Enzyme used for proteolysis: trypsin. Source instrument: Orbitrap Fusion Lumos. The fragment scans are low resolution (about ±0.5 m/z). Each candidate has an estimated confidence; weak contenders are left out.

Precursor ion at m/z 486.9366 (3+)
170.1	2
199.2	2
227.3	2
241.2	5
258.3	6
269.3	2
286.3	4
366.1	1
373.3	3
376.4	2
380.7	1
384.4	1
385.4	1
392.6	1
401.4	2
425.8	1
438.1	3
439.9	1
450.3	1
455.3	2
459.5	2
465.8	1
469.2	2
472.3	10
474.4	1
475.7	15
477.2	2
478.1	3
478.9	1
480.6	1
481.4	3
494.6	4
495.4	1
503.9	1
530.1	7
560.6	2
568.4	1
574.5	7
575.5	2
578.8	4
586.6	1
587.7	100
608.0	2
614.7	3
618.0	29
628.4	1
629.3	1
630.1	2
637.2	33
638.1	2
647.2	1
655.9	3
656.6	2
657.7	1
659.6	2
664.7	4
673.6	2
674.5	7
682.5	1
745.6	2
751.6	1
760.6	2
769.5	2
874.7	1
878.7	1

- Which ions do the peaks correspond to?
  574.5 -> y5; 673.6 -> y6 +V; 760.6 -> y7 +S; 438.1 -> y8^2 +N; 494.6 -> y9^2 +I; 530.1 -> y10^2 +A; 587.7 -> y11^2 +D; 637.2 -> y12^2 +V; 286.3 -> b2 +WV; 472.3 -> b4 +DA; 373.3 -> a3; 575.5 -> y5 13C

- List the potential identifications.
  #1 WVDAINSVDAIKK, probability 99%

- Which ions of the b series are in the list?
  b2 and b4.

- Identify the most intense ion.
  The ion y11^2 accounts for m/z 587.7: the last 11 residues (DAINSVDAIKK), charge 2+.